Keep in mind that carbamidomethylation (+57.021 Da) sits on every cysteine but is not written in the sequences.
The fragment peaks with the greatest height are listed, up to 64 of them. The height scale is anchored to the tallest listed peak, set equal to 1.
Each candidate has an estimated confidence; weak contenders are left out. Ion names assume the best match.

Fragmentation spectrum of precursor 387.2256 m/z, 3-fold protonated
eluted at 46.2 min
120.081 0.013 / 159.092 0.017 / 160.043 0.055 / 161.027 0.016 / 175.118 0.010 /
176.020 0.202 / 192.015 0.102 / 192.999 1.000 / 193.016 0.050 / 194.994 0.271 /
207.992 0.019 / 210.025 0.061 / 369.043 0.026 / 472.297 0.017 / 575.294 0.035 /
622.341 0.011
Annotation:
- y5, 575.294
- b4, 472.297
- immonium W, 159.092
Proposed peptide: KIMVLGANWK (confidence 60%)

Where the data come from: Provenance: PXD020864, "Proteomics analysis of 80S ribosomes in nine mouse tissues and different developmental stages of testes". Source organism: Mus musculus. Experimental condition: material: liver; time: adult; extract: 80S ribosome (monosome) proteins. The digestion used trypsin. Which instrument and fragmentation? Orbitrap Fusion Lumos and HCD.